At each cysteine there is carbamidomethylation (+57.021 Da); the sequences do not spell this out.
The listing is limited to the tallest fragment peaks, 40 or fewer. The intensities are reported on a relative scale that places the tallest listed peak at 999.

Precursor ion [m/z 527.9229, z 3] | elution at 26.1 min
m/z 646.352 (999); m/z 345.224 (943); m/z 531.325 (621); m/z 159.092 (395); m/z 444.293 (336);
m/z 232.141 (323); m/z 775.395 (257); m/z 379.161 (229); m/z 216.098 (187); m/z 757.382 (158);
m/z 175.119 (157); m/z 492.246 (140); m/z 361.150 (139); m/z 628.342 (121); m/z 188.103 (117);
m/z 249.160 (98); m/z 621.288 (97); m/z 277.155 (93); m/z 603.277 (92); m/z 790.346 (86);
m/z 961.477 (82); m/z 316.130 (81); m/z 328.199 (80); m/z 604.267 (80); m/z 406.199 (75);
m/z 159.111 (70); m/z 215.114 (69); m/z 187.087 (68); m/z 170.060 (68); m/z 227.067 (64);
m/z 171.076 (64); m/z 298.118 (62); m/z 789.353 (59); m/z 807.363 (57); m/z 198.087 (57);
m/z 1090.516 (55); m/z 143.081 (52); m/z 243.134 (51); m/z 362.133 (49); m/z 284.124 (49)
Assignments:
  175.119 y1 +R
  232.141 y2 +G
  345.224 y3 +L
  444.293 y4 +V
  531.325 y5 +S
  646.352 y6 +D
  775.395 y7 +E
  961.477 y8 +W
  1090.516 y9 +E
  216.098 b2 +NT
  379.161 b3 +Y
  492.246 b4 +L
  621.288 b5 +E
  807.363 b6 +W
  215.114 y2-NH3
  328.199 y3-NH3
  628.342 y6-H2O
  757.382 y7-H2O
  198.087 b2-H2O
  361.150 b3-H2O
  362.133 b3-NH3
  603.277 b5-H2O
  604.267 b5-NH3
  789.353 b6-H2O
  790.346 b6-NH3
  188.103 a2
  243.134 int. LE
  249.160 int. YL-CO
  277.155 int. YL
  298.118 int. EW-H2O
  316.130 int. EW
  406.199 int. YLE
  159.092 imm W
Leading candidate: NTYLEWEDSVLGR [firm, 99%]
Share of listed intensity explained: 94%; Protein: Toll-like receptor 4 (TLR4, O00206); Protein positions: 792-804; Protein's organism: Homo sapiens; Order taken from the database: N1-T2

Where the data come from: The material is from Homo sapiens. Enzyme used for proteolysis: trypsin. Ions fragmented via HCD.